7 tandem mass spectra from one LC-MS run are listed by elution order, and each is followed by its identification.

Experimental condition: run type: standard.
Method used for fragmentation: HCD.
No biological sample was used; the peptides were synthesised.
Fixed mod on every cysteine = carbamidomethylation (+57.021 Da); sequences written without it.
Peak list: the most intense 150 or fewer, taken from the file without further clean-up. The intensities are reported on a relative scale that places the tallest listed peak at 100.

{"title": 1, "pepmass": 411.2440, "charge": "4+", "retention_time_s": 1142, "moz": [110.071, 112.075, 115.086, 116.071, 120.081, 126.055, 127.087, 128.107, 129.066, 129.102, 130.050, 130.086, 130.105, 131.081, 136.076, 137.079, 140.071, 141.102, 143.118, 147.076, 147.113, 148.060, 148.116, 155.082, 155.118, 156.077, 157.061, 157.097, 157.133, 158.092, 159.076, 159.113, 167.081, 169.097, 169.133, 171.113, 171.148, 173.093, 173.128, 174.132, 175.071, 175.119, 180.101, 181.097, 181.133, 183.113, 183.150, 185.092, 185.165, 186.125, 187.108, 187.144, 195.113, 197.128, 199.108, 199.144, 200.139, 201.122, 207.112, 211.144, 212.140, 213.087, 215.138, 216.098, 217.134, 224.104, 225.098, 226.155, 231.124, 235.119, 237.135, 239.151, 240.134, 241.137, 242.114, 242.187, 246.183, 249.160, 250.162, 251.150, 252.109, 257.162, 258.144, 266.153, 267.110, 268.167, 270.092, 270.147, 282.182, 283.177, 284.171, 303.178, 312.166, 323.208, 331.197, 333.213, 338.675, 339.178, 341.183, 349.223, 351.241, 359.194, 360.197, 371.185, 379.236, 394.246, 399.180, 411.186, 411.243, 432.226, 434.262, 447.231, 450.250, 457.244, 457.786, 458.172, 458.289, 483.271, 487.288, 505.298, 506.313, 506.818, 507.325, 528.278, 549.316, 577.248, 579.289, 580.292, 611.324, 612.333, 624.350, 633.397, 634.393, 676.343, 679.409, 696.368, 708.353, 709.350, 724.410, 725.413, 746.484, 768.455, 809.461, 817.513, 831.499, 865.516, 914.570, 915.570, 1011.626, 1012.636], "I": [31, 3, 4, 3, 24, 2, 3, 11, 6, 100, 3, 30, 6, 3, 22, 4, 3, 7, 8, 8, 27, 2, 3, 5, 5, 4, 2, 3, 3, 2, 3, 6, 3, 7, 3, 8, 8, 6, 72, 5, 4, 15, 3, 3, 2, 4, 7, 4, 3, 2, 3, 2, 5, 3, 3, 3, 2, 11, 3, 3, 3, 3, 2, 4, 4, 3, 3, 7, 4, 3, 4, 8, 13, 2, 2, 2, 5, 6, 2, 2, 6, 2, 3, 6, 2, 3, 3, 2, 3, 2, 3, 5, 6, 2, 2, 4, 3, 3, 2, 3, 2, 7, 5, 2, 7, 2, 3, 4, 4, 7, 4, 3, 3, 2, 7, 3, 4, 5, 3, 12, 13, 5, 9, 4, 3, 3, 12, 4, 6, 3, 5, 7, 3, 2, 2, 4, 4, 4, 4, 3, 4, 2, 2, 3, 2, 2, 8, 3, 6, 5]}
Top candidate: TVSSQKPPALKATSVK (99%)
Calculated mass: 1640.9461 Da
Order not fixed by the main ion series: T1-V2, Q5-K6
Matched peaks:
- y1 +K, 147.113
- y2 +V, 246.183
- y3 +S, 333.213
- y4 +T, 434.262
- y5 +A, 505.298
- y6 +K, 633.397
- y7 +L, 746.484
- y8 +A, 817.513
- y9 +P, 914.570
- y9^2, 457.786
- y10 +P, 1011.626
- y10^2, 506.313
- y12^2 +QK, 634.393
- b2 +TV, 201.122
- y1-18, 129.102
- y1-17, 130.086
- y5-18, 487.288
- b2-18, 183.113
- b3-18, 270.147
- a2, 173.128
- p^4, 411.243
- int. PPA, 266.153
- int. PAL, 282.182
- int. KPP, 323.208
- int. ATSV, 359.194
- int. PPAL, 379.236
- int. KPPA, 394.246
- y1-18 M+1, 130.105
- y1 M+1, 148.116
- a2 M+1, 174.132
- y9^2 M+1, 458.289
- y10^2 M+1, 506.818
- y9 M+1, 915.570
- y10 M+1, 1012.636

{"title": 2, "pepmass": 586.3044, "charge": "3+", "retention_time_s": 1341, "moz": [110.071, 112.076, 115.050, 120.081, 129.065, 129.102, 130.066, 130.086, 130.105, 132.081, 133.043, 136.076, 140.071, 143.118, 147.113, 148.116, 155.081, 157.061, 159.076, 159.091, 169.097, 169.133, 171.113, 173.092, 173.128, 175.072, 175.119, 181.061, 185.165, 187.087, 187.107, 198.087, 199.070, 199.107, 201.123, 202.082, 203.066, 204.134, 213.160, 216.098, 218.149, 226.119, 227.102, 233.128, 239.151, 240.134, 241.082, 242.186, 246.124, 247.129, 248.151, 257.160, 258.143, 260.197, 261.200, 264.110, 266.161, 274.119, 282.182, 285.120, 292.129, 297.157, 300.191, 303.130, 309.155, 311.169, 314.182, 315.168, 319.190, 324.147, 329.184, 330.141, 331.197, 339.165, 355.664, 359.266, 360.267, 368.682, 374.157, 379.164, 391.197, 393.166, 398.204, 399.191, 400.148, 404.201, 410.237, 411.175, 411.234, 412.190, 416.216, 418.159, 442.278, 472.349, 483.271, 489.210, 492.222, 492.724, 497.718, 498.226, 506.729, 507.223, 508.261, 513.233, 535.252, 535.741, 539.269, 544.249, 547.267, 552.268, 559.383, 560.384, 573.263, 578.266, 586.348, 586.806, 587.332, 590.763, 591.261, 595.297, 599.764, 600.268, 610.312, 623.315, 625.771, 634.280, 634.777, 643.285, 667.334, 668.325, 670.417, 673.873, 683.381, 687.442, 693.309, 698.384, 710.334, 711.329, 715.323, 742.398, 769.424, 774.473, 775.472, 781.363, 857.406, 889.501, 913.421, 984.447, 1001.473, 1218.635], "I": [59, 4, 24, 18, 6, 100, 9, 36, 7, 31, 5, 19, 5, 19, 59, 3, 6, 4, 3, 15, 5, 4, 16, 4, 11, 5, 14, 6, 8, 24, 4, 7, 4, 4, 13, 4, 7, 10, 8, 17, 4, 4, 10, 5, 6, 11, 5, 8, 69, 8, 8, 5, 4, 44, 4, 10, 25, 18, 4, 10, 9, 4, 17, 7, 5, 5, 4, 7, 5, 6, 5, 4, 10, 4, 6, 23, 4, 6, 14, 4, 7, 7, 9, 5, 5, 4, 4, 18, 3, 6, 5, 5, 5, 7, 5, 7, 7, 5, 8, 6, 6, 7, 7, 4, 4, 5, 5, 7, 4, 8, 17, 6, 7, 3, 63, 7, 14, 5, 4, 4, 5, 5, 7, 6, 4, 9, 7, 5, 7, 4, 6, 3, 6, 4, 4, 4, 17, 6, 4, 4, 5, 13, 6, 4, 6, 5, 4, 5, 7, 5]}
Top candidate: SWHKAGNSDSQSIVLK (99%)
Calculated mass: 1755.8904 Da
Order not fixed by the main ion series: S1-W2
Matched peaks:
- y1 +K, 147.113
- y2 +L, 260.197
- y3 +V, 359.266
- y4 +I, 472.349
- y5 +S, 559.383
- y6 +Q, 687.442
- y7 +S, 774.473
- y8 +D, 889.501
- y12, 1218.635
- y13^2 +K, 673.873
- y14^2 +H, 742.398
- b2 +SW, 274.119
- b3 +H, 411.175
- b4 +K, 539.269
- b5 +A, 610.312
- b6 +G, 667.334
- b7 +N, 781.363
- b7^2, 391.197
- b9^2 +SD, 492.222
- b10^2 +S, 535.741
- b11^2 +Q, 599.764
- b12^2 +S, 643.285
- y1-18, 129.102
- y1-17, 130.086
- y2-18, 242.186
- y6-17, 670.417
- b3-18, 393.166
- b11-18^2, 590.763
- b12-18^2, 634.280
- a2, 246.124
- int. KAG, 257.160
- int. SIV-18, 282.182
- int. SQS-18, 285.120
- int. SIV, 300.191
- int. SQS, 303.130
- int. QSI-18, 311.169
- int. QSI, 329.184
- int. AGNS, 330.141
- int. SQSI, 416.216
- int. SDSQ, 418.159
- immonium H, 110.071
- immonium W, 159.091
- y1-18 M+1, 130.105
- y1 M+1, 148.116
- a2 M+1, 247.129
- y2 M+1, 261.200
- y3 M+1, 360.267
- b9^2 M+1, 492.724
- y5 M+1, 560.384
- b11-18^2 M+1, 591.261
- b11^2 M+1, 600.268
- b12-18^2 M+1, 634.777
- y7 M+1, 775.472

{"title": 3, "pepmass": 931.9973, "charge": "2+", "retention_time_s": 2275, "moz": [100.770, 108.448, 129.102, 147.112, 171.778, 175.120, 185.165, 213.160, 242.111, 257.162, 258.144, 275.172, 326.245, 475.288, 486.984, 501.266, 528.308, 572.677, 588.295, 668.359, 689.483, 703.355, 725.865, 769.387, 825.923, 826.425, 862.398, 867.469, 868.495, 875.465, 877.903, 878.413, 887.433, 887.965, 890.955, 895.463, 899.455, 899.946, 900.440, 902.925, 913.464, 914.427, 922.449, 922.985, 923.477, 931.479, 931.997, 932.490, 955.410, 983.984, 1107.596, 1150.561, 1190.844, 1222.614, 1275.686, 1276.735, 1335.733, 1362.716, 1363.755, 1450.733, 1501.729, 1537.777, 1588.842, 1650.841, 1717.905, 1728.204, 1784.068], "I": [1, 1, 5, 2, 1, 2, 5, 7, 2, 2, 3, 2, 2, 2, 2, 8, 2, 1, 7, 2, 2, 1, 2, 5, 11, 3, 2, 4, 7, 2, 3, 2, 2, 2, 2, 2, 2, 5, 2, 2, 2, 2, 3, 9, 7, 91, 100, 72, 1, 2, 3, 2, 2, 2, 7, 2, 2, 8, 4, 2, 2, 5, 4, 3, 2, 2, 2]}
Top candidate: LVLSDIDSRYISPEQK (99%)
Calculated mass: 1861.9785 Da
Order not fixed by the main ion series: S8-I11, P13-E14
Matched peaks:
- y1 +K, 147.112
- y2 +Q, 275.172
- y4 +PE, 501.266
- y5 +S, 588.295
- y9, 1107.596
- y10 +D, 1222.614
- y11^2 +I, 668.359
- y12 +D, 1450.733
- y12^2, 725.865
- y13 +S, 1537.777
- y13^2, 769.387
- y14 +L, 1650.841
- y14^2, 825.923
- y15^2 +V, 875.465
- b2 +LV, 213.160
- b3 +L, 326.245
- b5 +SD, 528.308
- b11, 1275.686
- b12 +S, 1362.716
- b14 +PE, 1588.842
- y1-18, 129.102
- y2-18, 257.162
- y2-17, 258.144
- a2, 185.165
- p-18^2, 922.985
- p^2, 931.997
- y14^2 M+1, 826.425

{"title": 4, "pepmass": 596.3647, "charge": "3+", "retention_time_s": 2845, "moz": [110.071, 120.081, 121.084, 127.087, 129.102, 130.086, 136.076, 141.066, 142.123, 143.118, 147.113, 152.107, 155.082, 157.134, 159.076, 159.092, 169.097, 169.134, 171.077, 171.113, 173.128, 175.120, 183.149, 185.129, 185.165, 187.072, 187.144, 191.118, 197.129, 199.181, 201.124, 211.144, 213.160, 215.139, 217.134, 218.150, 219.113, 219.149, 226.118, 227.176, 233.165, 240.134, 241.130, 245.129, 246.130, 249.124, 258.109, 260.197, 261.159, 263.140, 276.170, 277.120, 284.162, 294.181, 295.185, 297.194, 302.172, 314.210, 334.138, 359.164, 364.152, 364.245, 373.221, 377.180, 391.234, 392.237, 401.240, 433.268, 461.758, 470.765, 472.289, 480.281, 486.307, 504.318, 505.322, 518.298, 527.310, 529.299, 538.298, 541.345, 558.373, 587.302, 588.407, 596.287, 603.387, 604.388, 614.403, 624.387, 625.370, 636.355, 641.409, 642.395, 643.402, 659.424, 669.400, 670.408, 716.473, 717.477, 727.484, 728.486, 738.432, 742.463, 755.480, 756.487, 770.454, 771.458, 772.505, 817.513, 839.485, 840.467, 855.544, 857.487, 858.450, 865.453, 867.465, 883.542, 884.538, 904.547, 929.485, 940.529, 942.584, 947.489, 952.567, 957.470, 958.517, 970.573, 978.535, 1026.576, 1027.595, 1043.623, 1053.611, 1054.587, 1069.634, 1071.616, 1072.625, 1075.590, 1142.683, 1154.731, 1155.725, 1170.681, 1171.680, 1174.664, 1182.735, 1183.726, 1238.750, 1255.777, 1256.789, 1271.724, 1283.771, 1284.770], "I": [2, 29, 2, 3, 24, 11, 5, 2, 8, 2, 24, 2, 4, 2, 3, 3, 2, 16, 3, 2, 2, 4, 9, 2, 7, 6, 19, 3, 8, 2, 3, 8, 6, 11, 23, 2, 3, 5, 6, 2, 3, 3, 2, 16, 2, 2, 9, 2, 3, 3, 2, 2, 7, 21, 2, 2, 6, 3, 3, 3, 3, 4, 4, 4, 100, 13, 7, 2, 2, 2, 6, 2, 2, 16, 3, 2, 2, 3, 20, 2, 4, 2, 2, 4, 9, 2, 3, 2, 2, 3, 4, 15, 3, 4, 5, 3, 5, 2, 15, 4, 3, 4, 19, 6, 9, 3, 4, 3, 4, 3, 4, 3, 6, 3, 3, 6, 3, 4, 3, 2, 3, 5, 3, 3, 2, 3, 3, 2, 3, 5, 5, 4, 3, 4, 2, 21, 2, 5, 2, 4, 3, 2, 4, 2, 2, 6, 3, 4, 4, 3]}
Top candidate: ITTRIGLQSTIVIPFK (99%)
Calculated mass: 1786.0717 Da
Order not fixed by the main ion series: I1-T2, T3-R4, I5-G6
Matched peaks:
- y1 +K, 147.113
- y2 +F, 294.181
- y3 +P, 391.234
- y4 +I, 504.318
- y5 +V, 603.387
- y6 +I, 716.473
- y7 +T, 817.513
- y8 +S, 904.547
- b2 +IT, 215.139
- b4 +TR, 472.289
- b6 +IG, 642.395
- b7 +L, 755.480
- b8 +Q, 883.542
- b9 +S, 970.573
- b10 +T, 1071.616
- b12 +IV, 1283.771
- y1-18, 129.102
- y1-17, 130.086
- y2-18, 276.170
- y3-18, 373.221
- y4-18, 486.307
- b2-18, 197.129
- b6-18, 624.387
- b6-17, 625.370
- b8-18^2, 433.268
- b9-18, 952.567
- b10-18, 1053.611
- b10-17, 1054.587
- b10-18^2, 527.310
- a2, 187.144
- a6, 614.403
- a7, 727.484
- a8, 855.544
- a10, 1043.623
- a12, 1255.777
- int. IG-28, 143.118
- int. IG, 171.113
- int. IP-28, 183.149
- int. IV-28, 185.165
- int. IP, 211.144
- int. IV, 213.160
- int. PF-28, 217.134
- int. PF, 245.129
- int. STI-18, 284.162
- int. STI, 302.172
- int. TIV, 314.210
- int. STIV, 401.240
- immonium F, 120.081
- immonium F M+1, 121.084
- int. PF M+1, 246.130
- y2 M+1, 295.185
- y3 M+1, 392.237
- y4 M+1, 505.322
- y5 M+1, 604.388
- b6 M+1, 643.402
- y6 M+1, 717.477
- a7 M+1, 728.486
- b7 M+1, 756.487
- b8 M+1, 884.538
- b10 M+1, 1072.625
- a12 M+1, 1256.789
- b12 M+1, 1284.770

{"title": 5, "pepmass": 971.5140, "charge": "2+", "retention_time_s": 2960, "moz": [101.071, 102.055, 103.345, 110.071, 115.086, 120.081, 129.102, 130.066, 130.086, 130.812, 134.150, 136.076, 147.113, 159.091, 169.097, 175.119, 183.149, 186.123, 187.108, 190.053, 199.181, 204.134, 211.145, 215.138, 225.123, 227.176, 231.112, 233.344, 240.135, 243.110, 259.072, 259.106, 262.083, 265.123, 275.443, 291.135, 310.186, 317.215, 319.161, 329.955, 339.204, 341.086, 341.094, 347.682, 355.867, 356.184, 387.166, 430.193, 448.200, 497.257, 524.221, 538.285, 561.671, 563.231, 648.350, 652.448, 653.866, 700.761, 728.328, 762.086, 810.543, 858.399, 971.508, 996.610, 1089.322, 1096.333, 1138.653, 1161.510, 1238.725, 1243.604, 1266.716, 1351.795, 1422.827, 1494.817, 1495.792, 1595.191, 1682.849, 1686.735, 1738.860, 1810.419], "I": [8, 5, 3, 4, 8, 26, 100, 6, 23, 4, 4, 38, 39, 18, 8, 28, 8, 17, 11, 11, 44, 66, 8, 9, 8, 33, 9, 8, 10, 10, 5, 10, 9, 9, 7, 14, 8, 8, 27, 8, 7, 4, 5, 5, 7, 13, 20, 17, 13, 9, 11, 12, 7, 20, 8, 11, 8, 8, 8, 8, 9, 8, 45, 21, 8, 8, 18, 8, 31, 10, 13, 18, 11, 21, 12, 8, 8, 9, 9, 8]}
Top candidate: LLVGLRWWNQIDEDGK (99%)
Calculated mass: 1941.0108 Da
Order not fixed by the main ion series: V3-R6, W7-N9
Matched peaks:
- y1 +K, 147.113
- y2 +G, 204.134
- y3 +D, 319.161
- y4 +E, 448.200
- y5 +D, 563.231
- b2 +LL, 227.176
- b6, 652.448
- b9 +WWN, 1138.653
- b10 +Q, 1266.716
- b12 +ID, 1494.817
- y1-18, 129.102
- y1-17, 130.086
- y2-18, 186.123
- y2-17, 187.108
- y4-18, 430.193
- a2, 199.181
- p^2, 971.508
- immonium Q, 101.071
- immonium E, 102.055
- immonium W, 159.091

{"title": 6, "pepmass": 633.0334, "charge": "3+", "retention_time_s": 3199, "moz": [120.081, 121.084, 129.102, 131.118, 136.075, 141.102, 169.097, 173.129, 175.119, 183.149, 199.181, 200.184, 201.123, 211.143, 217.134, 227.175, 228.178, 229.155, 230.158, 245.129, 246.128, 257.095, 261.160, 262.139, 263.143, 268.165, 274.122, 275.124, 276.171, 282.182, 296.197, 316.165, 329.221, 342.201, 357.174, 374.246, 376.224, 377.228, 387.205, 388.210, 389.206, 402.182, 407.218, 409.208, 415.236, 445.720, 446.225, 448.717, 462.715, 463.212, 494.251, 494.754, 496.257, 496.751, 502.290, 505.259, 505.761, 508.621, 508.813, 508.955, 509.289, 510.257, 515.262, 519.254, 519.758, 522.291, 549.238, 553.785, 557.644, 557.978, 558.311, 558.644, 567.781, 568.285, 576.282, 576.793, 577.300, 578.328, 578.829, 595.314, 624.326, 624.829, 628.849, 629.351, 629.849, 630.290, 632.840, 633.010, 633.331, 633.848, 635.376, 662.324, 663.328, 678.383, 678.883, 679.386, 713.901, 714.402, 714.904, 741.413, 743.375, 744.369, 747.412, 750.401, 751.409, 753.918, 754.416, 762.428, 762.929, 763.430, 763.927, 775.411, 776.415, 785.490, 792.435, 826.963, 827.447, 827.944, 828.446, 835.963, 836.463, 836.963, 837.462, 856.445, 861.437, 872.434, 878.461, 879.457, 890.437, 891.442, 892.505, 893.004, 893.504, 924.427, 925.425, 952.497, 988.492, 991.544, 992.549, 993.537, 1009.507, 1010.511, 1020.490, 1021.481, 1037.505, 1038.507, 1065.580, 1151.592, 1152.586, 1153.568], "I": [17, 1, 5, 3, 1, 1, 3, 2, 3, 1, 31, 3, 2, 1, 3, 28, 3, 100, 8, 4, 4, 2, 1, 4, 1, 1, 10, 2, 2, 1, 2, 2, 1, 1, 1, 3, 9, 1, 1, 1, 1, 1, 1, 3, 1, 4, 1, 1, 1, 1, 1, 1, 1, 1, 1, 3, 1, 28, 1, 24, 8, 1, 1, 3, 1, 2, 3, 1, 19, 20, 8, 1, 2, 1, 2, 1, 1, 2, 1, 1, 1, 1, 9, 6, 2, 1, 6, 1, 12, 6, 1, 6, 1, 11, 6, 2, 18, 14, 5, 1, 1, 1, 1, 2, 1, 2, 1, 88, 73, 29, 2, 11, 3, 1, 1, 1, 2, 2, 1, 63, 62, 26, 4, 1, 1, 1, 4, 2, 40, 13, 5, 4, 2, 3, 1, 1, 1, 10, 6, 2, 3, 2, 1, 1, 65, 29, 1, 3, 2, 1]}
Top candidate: LIFPAVTLCNINPLRR (99%)
Calculated mass: 1896.0768 Da
Order not fixed by the main ion series: L8-R15
Matched peaks:
- y1 +R, 175.119
- y9^2, 578.328
- y10^2 +T, 628.849
- y11^2 +V, 678.383
- y12^2 +A, 713.901
- y13^2 +P, 762.428
- y13^3, 508.621
- y14^2 +F, 835.963
- y14^3, 557.644
- y15^2 +I, 892.505
- b2 +LI, 227.175
- b3 +F, 374.246
- y13-17^2, 753.918
- y14-18^2, 826.963
- y14-17^2, 827.447
- a2, 199.181
- int. PA-28, 141.102
- int. PA, 169.097
- int. VT-28, 173.129
- int. PL-28, 183.149
- int. VT, 201.123
- int. PL, 211.143
- int. FP-28, 217.134
- int. FP, 245.129
- int. LC-28, 246.128
- int. IF, 261.160
- int. PAV, 268.165
- int. LC, 274.122
- int. FPA, 316.165
- int. FPAV, 415.236
- immonium F, 120.081
- immonium F M+1, 121.084
- a2 M+1, 200.184
- b2 M+1, 228.178
- int. LC M+1, 275.124
- y13^3 M+1, 508.955
- y13^3 M+2, 509.289
- y14^3 M+1, 557.978
- y14^3 M+2, 558.311
- y14^3 M+3, 558.644
- y9^2 M+1, 578.829
- y10^2 M+1, 629.351
- y10^2 M+2, 629.849
- y11^2 M+1, 678.883
- y11^2 M+2, 679.386
- y12^2 M+1, 714.402
- y12^2 M+2, 714.904
- y13-17^2 M+1, 754.416
- y13^2 M+1, 762.929
- y13^2 M+2, 763.430
- y13^2 M+3, 763.927
- y14-17^2 M+1, 827.944
- y14-17^2 M+2, 828.446
- y14^2 M+1, 836.463
- y14^2 M+2, 836.963
- y14^2 M+3, 837.462
- y15^2 M+1, 893.004
- y15^2 M+2, 893.504

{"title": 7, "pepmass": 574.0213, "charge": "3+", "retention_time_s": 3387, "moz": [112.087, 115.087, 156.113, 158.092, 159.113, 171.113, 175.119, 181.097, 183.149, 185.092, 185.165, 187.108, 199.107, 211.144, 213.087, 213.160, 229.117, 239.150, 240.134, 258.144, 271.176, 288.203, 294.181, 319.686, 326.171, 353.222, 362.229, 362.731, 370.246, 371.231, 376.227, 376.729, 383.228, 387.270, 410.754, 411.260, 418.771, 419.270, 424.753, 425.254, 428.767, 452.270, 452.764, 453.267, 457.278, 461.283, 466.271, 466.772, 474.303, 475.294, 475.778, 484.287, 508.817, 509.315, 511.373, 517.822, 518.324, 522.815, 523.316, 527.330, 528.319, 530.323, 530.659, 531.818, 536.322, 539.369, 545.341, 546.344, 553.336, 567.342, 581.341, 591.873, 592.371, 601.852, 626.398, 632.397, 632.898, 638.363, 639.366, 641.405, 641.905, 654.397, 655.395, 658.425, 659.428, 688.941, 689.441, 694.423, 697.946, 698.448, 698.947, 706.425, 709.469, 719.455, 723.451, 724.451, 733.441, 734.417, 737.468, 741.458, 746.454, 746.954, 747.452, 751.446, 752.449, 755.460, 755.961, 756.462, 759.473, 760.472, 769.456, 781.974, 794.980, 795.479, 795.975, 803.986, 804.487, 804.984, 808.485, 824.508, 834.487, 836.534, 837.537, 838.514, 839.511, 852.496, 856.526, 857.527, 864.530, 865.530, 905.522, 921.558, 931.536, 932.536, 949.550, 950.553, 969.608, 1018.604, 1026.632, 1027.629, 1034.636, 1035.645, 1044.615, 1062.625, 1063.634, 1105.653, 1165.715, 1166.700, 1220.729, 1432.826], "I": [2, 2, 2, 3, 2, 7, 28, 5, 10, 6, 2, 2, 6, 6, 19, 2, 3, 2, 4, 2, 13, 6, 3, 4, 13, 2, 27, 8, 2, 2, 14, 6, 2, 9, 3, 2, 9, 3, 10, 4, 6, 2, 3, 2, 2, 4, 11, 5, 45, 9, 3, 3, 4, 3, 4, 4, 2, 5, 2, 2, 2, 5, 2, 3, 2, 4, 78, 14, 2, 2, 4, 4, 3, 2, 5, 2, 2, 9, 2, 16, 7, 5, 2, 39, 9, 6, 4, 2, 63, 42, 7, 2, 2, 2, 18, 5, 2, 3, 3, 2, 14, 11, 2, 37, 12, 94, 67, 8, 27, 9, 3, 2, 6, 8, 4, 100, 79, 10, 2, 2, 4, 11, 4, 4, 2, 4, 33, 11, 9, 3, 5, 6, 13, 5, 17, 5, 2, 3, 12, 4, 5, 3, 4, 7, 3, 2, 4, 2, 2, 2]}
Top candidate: LPDLVRGLPTLASVLR (99%)
Calculated mass: 1719.0407 Da
Order not fixed by the main ion series: none
Matched peaks:
- y1 +R, 175.119
- y2 +L, 288.203
- y3 +V, 387.270
- y4 +S, 474.303
- y5 +A, 545.341
- y6 +L, 658.425
- y7 +T, 759.473
- y8 +P, 856.526
- y8^2, 428.767
- y9 +L, 969.608
- y10 +G, 1026.632
- y11^2 +R, 591.873
- y12^2 +V, 641.405
- y13^2 +L, 697.946
- y14^2 +D, 755.460
- y15^2 +P, 803.986
- y15^3, 536.322
- b2 +LP, 211.144
- b3 +D, 326.171
- b6 +LVR, 694.423
- b7 +G, 751.446
- b7^2, 376.227
- b8 +L, 864.530
- b10 +PT, 1062.625
- b10^2, 531.818
- y1-17, 158.092
- y2-17, 271.176
- y3-17, 370.246
- y4-17, 457.278
- y5-18, 527.330
- y5-17, 528.319
- y7-18, 741.458
- y7-18^2, 371.231
- y8-18, 838.514
- y11-17, 1165.715
- y12-18^2, 632.397
- y13-18^2, 688.941
- y14-18^2, 746.454
- y15-18^2, 794.980
- y15-17^2, 795.479
- b7-18, 733.441
- b7-17, 734.417
- b10-18, 1044.615
- b10-18^2, 522.815
- a2, 183.149
- a7, 723.451
- a8, 836.534
- a10, 1034.636
- int. SV-28, 159.113
- int. GL, 171.113
- int. PT-18, 181.097
- int. PD-28, 185.092
- int. LV-28, 185.165
- int. SV, 187.108
- int. PT, 199.107
- int. PD, 213.087
- int. LV, 213.160
- int. DL, 229.117
- int. ASV-18, 240.134
- int. ASV, 258.144
- int. PTLA, 383.228
- int. DLVR, 484.287
- int. PDLVR, 581.341
- int. PDLVRG, 638.363
- immonium R-17, 112.087
- b7^2 M+1, 376.729
- b10-18^2 M+1, 523.316
- y5 M+1, 546.344
- y11^2 M+1, 592.371
- y12-18^2 M+1, 632.898
- int. PDLVRG M+1, 639.366
- y12^2 M+1, 641.905
- y6 M+1, 659.428
- y13-18^2 M+1, 689.441
- y13^2 M+1, 698.448
- y13^2 M+2, 698.947
- a7 M+1, 724.451
- y14-18^2 M+1, 746.954
- y14-18^2 M+2, 747.452
- b7 M+1, 752.449
- y14^2 M+1, 755.961
- y14^2 M+2, 756.462
- y7 M+1, 760.472
- y15-17^2 M+1, 795.975
- y15^2 M+1, 804.487
- y15^2 M+2, 804.984
- a8 M+1, 837.537
- y8-18 M+1, 839.511
- y8 M+1, 857.527
- b8 M+1, 865.530
- y10 M+1, 1027.629
- a10 M+1, 1035.645
- b10 M+1, 1063.634